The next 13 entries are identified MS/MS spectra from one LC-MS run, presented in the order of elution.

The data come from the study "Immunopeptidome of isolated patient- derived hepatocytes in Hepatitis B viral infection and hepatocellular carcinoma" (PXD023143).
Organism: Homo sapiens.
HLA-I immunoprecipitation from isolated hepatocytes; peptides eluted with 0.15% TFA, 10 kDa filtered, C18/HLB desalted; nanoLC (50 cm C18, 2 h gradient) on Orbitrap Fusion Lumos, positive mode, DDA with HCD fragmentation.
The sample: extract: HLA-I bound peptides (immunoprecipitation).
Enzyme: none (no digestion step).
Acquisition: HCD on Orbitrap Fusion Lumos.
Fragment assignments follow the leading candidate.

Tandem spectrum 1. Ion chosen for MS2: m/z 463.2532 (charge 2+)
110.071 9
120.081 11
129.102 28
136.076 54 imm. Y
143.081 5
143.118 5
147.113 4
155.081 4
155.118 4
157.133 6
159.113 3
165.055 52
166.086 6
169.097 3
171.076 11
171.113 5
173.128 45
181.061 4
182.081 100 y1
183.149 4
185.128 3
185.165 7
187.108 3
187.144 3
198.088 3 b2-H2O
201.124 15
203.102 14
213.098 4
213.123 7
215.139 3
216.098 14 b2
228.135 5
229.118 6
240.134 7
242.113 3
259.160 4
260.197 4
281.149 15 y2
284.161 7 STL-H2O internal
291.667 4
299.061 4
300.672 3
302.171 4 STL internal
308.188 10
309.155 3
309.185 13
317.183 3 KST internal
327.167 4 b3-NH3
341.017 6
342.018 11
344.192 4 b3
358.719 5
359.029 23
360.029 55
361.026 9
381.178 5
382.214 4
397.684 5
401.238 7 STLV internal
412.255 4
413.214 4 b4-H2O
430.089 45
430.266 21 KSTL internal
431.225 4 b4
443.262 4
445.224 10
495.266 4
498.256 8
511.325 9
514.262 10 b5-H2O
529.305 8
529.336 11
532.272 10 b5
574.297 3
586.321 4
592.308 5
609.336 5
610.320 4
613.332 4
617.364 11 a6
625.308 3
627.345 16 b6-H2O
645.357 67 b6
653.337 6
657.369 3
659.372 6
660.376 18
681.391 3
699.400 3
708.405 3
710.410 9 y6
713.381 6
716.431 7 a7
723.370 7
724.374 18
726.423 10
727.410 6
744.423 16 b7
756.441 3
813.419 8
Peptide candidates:
  SQKSTLVY: confident
Intensity explained: 36%; Protein: Zinc finger protein 337 (ZNF337, Q9Y3M9)

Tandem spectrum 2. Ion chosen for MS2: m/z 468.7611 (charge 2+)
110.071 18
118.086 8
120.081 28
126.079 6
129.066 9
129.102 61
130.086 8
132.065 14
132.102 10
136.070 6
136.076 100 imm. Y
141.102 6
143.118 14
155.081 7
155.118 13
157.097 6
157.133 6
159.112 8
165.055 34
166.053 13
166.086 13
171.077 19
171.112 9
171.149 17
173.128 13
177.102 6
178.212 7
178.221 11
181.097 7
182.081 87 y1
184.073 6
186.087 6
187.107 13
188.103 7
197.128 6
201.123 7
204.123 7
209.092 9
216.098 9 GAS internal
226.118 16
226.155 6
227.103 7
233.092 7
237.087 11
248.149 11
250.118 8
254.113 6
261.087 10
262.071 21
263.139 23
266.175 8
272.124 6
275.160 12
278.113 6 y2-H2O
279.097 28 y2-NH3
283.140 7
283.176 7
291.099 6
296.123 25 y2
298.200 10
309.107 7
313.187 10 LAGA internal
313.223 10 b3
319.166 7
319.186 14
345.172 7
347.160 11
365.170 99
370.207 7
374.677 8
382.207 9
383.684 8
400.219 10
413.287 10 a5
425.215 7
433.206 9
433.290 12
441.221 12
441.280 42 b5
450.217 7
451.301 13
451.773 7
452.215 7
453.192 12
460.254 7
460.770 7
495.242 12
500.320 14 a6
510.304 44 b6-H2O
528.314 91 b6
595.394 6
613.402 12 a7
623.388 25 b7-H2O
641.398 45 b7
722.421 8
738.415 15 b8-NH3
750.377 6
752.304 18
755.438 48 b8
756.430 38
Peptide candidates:
  KLAGASINY: confident
Intensity explained: 38%; Protein: Centrosome-associated protein 350 (CEP350, Q5VT06)

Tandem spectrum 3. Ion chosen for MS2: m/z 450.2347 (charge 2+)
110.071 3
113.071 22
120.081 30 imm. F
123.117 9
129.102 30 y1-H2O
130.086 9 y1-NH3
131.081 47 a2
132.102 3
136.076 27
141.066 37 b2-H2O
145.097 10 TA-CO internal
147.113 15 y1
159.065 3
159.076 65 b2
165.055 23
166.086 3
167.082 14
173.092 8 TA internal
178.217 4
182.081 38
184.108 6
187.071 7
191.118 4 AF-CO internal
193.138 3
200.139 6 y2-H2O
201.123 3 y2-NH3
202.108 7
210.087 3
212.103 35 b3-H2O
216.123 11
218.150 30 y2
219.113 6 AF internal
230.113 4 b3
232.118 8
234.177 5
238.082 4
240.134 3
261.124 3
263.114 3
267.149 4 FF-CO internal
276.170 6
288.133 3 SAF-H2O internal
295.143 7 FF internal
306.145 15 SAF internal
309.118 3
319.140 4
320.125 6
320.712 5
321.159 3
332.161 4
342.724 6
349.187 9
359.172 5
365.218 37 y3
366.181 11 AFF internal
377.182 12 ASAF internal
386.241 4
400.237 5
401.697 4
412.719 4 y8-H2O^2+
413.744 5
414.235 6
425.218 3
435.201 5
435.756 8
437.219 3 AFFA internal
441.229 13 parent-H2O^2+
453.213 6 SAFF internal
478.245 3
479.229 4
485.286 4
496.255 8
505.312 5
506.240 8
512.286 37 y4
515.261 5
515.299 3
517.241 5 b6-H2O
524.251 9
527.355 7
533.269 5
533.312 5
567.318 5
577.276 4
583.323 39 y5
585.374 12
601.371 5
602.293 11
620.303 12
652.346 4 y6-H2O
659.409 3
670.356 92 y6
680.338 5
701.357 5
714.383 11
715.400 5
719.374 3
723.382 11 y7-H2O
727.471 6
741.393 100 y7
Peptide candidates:
  GTASAFFAK: confident
Intensity explained: 62%; Protein: Prospero homeobox protein 1 (PROX1, Q92786)

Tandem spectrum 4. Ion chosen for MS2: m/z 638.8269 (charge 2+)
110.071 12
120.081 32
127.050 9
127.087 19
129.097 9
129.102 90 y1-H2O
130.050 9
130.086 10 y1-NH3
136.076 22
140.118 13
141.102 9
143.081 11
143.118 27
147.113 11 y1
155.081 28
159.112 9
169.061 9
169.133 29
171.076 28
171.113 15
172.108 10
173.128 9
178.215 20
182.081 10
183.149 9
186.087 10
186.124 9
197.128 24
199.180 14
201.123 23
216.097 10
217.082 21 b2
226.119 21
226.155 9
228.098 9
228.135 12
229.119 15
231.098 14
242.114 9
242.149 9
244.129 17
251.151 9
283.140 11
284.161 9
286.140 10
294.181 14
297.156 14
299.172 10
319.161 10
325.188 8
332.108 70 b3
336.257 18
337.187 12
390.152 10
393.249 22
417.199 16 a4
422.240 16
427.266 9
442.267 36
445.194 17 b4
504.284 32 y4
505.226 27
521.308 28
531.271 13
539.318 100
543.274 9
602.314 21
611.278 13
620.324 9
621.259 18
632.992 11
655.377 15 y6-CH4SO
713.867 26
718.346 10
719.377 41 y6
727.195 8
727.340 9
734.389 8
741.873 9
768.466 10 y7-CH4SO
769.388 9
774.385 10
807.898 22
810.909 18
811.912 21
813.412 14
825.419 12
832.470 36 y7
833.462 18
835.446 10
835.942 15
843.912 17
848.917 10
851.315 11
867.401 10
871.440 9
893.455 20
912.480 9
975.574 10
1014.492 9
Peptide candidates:
  TDDIISQPM(+15.99)LK: fairly confident
Intensity explained: 22%; Protein: Mitochondrial import receptor subunit TOM70 (TOMM70, O94826)

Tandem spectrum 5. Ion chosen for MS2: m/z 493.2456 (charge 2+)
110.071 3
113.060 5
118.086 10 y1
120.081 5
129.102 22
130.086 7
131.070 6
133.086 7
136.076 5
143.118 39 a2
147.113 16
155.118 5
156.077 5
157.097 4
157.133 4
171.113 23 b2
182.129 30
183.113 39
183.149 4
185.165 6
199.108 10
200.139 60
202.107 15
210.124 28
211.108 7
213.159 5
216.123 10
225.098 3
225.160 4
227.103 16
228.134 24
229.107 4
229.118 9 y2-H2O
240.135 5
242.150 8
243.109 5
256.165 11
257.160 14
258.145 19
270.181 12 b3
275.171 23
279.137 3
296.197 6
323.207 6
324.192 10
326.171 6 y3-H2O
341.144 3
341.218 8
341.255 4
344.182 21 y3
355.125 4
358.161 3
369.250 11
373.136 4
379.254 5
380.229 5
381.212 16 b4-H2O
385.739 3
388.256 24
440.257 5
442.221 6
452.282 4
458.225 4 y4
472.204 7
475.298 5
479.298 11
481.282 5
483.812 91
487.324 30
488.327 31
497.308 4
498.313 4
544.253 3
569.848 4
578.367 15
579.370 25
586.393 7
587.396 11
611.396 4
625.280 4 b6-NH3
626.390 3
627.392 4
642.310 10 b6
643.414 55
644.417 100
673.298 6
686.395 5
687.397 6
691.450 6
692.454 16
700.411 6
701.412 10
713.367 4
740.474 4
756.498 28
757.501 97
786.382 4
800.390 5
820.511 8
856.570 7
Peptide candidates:
  GLVEENPEV: fairly confident
Intensity explained: 11%; Protein: Acetyl-CoA carboxylase 2 (ACACB, O00763)

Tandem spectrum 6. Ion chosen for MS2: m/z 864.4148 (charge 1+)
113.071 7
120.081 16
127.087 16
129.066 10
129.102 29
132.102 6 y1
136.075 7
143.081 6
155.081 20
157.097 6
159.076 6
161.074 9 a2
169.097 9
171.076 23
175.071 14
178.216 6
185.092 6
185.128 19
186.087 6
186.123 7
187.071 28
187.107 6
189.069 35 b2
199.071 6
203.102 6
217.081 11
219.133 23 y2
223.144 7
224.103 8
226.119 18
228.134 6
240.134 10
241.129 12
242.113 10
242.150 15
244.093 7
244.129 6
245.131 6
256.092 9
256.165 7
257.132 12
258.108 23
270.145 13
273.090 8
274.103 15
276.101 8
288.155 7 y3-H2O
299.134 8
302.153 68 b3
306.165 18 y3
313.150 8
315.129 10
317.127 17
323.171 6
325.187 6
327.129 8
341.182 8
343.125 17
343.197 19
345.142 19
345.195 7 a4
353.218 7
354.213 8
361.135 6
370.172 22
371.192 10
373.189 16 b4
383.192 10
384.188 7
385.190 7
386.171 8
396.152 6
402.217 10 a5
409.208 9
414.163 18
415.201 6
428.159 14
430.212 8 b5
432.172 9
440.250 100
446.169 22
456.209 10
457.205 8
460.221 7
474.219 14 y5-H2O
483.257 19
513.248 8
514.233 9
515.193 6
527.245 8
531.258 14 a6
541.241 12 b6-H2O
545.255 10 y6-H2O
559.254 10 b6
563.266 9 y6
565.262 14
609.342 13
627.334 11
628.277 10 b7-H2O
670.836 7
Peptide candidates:
  GMIAGESSL: confident
Intensity explained: 23%

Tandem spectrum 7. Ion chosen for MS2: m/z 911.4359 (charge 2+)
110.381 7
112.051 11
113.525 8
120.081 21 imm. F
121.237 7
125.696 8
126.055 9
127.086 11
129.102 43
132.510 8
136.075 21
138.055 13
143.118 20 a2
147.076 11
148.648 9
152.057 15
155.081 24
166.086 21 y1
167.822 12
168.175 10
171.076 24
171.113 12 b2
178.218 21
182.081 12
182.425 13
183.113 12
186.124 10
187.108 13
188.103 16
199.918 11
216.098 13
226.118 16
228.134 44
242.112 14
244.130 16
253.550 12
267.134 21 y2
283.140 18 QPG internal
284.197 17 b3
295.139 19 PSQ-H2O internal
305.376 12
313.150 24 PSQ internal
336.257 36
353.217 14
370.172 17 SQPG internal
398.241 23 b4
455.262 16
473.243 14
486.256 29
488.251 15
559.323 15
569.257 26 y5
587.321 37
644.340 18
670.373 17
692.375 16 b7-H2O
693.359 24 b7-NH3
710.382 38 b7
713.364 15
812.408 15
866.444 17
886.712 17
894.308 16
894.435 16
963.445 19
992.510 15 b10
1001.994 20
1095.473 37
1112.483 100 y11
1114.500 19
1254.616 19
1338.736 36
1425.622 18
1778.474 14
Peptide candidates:
  GILNPSQPGQSSSSSQTF: fairly confident
Intensity explained: 31%; Protein: Corneodesmosin (CDSN, Q15517)

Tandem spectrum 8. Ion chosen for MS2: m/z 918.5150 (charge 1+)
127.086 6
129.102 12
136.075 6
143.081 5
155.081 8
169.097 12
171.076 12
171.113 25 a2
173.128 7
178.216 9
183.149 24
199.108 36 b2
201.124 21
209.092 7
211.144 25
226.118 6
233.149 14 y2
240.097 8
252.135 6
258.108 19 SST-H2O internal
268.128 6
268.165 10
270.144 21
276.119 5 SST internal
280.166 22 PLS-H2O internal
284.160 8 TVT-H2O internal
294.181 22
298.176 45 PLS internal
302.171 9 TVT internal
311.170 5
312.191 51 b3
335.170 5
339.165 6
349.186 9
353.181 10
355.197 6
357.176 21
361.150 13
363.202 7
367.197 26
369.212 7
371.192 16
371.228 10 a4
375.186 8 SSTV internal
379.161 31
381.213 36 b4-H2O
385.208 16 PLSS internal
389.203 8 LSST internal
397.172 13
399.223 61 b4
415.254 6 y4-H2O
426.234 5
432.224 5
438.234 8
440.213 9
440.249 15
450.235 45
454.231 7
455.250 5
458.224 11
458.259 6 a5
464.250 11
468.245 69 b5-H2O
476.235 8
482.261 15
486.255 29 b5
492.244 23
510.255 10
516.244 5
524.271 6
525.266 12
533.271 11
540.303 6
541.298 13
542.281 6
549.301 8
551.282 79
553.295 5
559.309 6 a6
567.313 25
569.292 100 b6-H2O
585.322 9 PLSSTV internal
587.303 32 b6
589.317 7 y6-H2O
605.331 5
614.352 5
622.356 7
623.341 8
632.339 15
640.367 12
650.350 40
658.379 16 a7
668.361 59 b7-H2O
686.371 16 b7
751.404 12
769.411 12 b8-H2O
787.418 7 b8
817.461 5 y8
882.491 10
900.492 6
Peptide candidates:
  TPLSSTVTL: confident
Intensity explained: 46%; Protein: Proliferating cell nuclear antigen (PCNA, P12004)

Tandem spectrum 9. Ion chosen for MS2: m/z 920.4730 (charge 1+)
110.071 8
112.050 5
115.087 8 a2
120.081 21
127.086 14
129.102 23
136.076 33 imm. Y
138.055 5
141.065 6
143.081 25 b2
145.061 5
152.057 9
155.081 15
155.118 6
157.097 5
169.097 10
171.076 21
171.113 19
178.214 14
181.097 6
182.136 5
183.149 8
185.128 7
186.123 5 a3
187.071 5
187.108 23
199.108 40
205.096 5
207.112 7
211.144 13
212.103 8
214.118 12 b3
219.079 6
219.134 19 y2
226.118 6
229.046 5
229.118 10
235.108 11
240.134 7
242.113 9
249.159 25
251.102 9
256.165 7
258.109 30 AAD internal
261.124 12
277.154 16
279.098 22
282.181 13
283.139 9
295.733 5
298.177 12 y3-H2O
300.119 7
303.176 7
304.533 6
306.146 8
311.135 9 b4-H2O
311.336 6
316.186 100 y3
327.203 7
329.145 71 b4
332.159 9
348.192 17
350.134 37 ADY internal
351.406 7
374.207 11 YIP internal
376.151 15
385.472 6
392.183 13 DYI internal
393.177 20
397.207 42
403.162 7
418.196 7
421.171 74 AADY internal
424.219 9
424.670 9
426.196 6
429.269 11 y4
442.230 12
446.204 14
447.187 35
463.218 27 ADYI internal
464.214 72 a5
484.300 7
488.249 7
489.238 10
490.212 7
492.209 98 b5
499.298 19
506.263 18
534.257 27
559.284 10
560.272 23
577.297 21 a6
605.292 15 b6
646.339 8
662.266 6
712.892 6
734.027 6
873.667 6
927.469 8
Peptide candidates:
  AAADYIPTV: confident
Intensity explained: 44%; Protein: Guanine nucleotide-binding protein G(z) subunit alpha (GNAZ, P19086)

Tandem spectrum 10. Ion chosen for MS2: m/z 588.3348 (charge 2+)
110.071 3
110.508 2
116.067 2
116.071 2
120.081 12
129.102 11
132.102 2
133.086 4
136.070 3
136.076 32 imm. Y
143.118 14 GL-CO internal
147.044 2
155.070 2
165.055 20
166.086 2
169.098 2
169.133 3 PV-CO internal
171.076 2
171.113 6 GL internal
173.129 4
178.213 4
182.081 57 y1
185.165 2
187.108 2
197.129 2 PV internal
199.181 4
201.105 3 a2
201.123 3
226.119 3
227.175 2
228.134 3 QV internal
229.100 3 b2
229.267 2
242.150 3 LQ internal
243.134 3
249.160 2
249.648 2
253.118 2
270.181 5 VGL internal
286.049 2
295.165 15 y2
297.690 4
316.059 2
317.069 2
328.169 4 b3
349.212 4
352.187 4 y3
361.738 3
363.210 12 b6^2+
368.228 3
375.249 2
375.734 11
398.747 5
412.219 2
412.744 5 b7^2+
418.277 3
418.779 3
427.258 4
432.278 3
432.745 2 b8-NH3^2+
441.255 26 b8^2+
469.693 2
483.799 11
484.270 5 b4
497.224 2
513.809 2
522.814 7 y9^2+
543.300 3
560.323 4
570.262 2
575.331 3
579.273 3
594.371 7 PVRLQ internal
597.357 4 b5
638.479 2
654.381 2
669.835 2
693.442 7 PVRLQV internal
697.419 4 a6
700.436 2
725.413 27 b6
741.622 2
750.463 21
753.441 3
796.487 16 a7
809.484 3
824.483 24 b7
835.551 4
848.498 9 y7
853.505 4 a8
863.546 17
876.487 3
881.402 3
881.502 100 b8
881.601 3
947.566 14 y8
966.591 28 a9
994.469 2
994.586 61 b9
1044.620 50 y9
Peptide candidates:
  MPVRLQVGLY: confident
Intensity explained: 69%; Protein: Carbohydrate sulfotransferase 15 (CHST15, Q7LFX5)

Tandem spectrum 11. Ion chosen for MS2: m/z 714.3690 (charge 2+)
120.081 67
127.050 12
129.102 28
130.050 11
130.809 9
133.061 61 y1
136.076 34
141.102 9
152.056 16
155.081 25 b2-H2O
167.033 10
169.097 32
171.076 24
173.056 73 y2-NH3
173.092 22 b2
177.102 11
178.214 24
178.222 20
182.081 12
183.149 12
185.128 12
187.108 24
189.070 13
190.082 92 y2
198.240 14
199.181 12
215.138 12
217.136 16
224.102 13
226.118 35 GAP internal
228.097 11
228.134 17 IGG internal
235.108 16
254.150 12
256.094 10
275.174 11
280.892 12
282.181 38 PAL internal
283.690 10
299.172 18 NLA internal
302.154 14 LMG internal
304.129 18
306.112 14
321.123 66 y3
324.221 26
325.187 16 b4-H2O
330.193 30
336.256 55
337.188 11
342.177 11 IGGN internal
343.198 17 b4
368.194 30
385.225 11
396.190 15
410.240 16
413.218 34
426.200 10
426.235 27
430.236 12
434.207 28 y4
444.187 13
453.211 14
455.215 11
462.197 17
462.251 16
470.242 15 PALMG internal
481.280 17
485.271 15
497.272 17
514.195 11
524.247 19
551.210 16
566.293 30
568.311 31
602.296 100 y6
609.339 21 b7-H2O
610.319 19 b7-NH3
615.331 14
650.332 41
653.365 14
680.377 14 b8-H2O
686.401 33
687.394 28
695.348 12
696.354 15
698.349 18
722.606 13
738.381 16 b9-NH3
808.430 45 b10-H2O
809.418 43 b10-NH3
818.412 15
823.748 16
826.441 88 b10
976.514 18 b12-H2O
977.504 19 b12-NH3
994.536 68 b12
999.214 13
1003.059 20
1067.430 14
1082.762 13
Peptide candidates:
  TAIGGNLAGAPALMGN: fairly confident
Intensity explained: 43%; Protein: Delta-1-pyrroline-5-carboxylate dehydrogenase, mitochondrial (ALDH4A1, P30038)

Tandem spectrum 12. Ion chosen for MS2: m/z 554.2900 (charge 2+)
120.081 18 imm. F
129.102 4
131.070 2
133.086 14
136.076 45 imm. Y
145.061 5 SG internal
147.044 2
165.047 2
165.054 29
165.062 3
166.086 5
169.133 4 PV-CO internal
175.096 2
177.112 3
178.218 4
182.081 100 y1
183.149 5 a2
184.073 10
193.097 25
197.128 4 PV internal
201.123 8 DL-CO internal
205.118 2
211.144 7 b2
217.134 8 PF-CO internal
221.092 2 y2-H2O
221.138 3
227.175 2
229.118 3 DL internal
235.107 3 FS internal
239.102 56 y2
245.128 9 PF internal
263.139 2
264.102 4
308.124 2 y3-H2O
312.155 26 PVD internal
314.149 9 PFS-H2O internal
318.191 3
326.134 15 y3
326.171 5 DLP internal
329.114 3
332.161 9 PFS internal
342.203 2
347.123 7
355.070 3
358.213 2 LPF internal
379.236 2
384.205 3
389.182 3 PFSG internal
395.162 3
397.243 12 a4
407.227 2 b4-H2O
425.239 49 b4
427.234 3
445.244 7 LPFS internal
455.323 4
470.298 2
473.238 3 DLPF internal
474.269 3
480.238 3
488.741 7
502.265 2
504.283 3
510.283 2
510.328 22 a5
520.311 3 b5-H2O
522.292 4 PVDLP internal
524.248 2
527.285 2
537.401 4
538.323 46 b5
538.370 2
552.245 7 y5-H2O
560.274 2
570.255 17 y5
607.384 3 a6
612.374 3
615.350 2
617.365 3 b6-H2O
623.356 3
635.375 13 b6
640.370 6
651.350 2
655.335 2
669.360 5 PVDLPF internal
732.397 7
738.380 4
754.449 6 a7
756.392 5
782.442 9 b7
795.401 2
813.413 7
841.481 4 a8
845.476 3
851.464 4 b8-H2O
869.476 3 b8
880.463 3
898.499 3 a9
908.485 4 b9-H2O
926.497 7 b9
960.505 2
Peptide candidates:
  LPVDLPFSGY: confident
Intensity explained: 71%; Protein: Cytochrome P450 26B1 (CYP26B1, Q9NR63)

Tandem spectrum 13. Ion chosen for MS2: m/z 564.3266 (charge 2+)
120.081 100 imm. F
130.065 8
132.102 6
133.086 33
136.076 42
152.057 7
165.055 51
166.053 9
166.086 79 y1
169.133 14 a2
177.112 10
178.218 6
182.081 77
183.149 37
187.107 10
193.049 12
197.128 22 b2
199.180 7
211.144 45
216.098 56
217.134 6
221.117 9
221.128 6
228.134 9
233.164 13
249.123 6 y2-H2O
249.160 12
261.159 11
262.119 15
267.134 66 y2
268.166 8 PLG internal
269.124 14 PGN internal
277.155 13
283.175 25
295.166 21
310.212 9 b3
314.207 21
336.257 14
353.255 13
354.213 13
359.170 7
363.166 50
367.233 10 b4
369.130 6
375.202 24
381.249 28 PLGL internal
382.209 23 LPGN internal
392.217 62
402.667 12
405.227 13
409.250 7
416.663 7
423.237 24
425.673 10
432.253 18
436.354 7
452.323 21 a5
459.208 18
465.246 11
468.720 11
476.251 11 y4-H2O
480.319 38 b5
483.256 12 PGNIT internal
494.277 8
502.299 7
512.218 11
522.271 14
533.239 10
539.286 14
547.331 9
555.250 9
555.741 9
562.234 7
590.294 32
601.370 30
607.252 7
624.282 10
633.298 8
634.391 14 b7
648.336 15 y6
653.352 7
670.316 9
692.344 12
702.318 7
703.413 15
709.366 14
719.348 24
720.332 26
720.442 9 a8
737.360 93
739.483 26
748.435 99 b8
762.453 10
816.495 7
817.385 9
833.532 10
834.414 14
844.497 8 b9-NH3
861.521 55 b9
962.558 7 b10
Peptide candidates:
  VPLGLPGNITF: confident
Intensity explained: 33%; Protein: Transcription factor Sp3 (SP3, Q02447)